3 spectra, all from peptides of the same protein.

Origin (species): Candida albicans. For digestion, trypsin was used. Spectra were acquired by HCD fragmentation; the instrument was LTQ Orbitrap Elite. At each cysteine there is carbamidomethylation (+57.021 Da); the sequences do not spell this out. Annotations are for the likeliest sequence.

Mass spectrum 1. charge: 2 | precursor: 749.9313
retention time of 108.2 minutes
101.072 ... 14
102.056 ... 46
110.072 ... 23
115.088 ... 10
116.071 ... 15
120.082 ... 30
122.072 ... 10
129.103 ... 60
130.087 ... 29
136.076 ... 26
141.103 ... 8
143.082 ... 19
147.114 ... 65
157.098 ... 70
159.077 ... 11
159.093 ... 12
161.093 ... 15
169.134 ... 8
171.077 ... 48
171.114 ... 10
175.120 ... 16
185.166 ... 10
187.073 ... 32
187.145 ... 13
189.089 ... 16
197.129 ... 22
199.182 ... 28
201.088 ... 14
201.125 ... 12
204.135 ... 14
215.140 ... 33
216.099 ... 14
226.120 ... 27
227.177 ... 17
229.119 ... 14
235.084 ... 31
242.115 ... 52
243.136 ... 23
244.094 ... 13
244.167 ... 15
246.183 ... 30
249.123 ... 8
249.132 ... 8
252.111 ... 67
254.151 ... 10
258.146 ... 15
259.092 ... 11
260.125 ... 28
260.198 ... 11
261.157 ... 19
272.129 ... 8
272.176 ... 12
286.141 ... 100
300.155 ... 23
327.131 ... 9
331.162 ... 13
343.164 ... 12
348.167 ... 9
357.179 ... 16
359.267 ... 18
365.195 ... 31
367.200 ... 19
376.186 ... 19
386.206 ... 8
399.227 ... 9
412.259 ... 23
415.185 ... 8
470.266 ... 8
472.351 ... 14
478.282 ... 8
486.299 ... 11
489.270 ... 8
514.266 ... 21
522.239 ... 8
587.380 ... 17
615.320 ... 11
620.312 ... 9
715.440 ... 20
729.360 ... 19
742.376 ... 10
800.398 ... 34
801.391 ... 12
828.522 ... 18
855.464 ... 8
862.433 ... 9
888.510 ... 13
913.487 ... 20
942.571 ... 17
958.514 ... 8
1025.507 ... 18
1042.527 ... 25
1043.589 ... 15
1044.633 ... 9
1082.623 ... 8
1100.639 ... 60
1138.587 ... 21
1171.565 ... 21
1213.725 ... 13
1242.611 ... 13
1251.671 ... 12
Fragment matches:
* 147.11 = y1
* 246.18 = y2
* 359.27 = y3
* 472.35 = y4
* 587.38 = y5
* 715.44 = y6
* 828.52 = y7
* 942.57 = y8
* 1100.64 = y10
* 1213.73 = y11
* 157.10 = b2
* 286.14 = b3
* 399.23 = b4
* 130.09 = y1-NH3
* 1082.62 = y10-H2O
* 129.10 = a2
* 258.15 = a3
* 300.16 = internal-GEL
* 357.18 = internal-LQD
* 386.21 = internal-LGTN
* 470.27 = internal-LQDI
* 101.07 = immonium Q
* 102.06 = immonium E
Call: VGELGTNLQDIIVK
Conf.: very strong, 99%
Alternative assignments: none in contention

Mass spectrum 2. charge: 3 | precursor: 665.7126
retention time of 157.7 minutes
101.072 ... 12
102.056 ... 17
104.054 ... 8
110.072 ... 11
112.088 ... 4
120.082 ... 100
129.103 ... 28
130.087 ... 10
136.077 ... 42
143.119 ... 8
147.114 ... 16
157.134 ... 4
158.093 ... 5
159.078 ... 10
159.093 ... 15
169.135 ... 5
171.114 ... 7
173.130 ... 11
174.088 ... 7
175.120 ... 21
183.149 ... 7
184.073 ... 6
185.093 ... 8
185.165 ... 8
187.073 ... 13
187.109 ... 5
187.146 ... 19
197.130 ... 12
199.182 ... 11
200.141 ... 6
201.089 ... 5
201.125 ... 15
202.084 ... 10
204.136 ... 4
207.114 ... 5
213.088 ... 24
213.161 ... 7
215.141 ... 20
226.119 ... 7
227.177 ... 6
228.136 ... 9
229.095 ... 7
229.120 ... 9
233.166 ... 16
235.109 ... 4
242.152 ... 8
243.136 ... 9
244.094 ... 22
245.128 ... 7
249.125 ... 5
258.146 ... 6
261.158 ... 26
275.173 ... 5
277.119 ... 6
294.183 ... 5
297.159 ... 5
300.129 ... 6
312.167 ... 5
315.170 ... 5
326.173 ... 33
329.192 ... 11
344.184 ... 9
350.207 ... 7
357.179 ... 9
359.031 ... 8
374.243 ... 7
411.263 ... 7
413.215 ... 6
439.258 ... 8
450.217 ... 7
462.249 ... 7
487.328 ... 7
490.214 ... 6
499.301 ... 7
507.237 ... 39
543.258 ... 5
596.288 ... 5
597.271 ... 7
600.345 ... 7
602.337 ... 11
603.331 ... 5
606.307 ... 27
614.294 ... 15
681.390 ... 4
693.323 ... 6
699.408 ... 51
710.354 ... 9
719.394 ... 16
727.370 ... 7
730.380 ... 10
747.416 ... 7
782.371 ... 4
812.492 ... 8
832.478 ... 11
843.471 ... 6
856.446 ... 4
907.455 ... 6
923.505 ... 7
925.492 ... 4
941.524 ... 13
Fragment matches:
* 147.11 = y1
* 261.16 = y2
* 374.24 = y3
* 487.33 = y4
* 699.41 = y6
* 350.21 = y6++
* 812.49 = y7
* 202.08 = b2
* 315.17 = b3
* 543.26 = b5
* 614.29 = b6
* 129.10 = y1-H2O
* 130.09 = y1-NH3
* 832.48 = y15-NH3++
* 184.07 = b2-H2O
* 297.16 = b3-H2O
* 596.29 = b6-H2O
* 597.27 = b6-NH3
* 710.35 = b7-NH3
* 923.51 = b9-H2O
* 174.09 = a2
* 326.17 = internal-IPD
* 344.18 = internal-TLE
* 413.22 = internal-INNA
* 439.26 = internal-IPDL
* 102.06 = immonium E
Call: NSINNALLTLEIPDLINK
Conf.: very strong, 99%
Alternative assignments: none in contention

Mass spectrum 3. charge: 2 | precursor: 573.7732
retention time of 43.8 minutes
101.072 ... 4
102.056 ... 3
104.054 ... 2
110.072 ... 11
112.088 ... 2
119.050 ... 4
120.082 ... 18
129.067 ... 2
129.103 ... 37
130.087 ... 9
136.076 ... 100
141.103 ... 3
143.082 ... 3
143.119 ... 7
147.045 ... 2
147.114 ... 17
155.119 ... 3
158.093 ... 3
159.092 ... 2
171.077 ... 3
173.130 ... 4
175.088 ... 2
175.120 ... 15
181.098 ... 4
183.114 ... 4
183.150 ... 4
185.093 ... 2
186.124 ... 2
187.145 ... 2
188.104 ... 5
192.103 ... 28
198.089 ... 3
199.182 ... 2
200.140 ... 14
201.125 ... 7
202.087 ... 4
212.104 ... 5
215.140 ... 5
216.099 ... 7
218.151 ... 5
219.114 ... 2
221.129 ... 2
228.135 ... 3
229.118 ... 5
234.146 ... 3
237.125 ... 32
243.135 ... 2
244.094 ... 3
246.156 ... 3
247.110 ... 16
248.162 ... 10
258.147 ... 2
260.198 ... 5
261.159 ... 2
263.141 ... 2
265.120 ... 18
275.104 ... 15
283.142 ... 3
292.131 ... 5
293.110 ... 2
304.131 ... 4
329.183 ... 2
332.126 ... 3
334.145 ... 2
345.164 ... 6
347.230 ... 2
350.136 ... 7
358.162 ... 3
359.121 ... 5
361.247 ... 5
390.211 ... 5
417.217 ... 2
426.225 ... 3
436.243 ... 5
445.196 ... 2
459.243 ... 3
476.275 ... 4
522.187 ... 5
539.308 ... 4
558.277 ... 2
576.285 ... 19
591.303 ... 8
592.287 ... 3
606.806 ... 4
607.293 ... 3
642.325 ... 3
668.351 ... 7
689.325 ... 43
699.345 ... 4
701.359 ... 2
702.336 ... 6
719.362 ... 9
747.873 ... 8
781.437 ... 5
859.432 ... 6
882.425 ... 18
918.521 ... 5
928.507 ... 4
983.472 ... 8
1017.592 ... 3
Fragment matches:
* 147.11 = y1
* 248.16 = y2
* 361.25 = y3
* 476.28 = y4
* 591.30 = y5
* 719.36 = y6
* 882.43 = y7
* 983.47 = y8
* 265.12 = b2
* 129.10 = y1-H2O
* 130.09 = y1-NH3
* 459.24 = y4-NH3
* 702.34 = y6-NH3
* 247.11 = b2-H2O
* 237.13 = a2
* 359.12 = internal-QDD
* 445.20 = internal-DDIT
* 522.19 = internal-YQDD
* 101.07 = immonium Q
* 136.08 = immonium Y
Call: YTYQDDITK
Conf.: very strong, 99%
Alternative assignments: none in contention
Another precursor seems to contribute: NTFIEIHNR [z=2] - y1 175.12, b2 216.10, y3 426.23, y4 539.31, y5 668.35, y6 781.44, y7 928.51

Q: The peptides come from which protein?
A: Homoaconitase, mitochondrial (LYS4, Q5A644).

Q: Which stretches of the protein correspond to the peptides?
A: YTYQDDITK (524-532), NSINNALLTLEIPDLINK (596-613), VGELGTNLQDIIVK (656-669).

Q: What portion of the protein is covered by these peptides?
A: covered=41; length=684 residues; coverage=6%